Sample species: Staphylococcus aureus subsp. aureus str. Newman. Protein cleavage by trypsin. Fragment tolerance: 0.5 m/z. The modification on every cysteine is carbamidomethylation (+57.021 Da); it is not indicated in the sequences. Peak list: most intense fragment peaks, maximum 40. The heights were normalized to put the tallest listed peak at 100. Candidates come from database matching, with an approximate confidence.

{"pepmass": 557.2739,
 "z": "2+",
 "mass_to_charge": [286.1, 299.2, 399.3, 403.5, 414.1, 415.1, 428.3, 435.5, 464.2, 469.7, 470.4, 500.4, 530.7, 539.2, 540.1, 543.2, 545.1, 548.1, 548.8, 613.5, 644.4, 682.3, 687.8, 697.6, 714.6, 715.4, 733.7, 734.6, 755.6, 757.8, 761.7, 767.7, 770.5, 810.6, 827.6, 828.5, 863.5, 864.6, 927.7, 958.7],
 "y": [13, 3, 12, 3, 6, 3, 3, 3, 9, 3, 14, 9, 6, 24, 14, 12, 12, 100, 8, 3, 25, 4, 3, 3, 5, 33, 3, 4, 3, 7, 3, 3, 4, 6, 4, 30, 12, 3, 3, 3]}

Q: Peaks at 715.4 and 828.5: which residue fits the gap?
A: The gap amounts to 113.1; the matching residue is leucine or isoleucine (L/I) at residue mass 113.1.

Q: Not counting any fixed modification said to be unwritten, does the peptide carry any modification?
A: Yes. On the peptide: a heavy SILAC label on R10.

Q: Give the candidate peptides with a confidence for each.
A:
- DAVLATEDNR(+10.01) (99%)

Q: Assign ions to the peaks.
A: [(548.1, "precursor-H2O++"), (715.4, "y6+"), (828.5, "y7+"), (644.4, "y5+"), (470.4, "b5+"), (286.1, "b3+"), (543.2, "y4+"), (399.3, "b4+"), (464.2, "y8++"), (810.6, "y7-H2O+"), (682.3, "b7-H2O+"), (927.7, "y8+"), (299.2, "y2+")]

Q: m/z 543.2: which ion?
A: That peak, m/z 543.2, is y4+: the last 4 residues (EDNR), charge 1+.

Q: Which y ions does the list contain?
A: y2, y4, y5, y6, y7 and y8.

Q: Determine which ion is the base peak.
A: m/z 548.1, ion precursor-H2O++, the whole peptide after loss of water.

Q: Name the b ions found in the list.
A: b3, b4 and b5.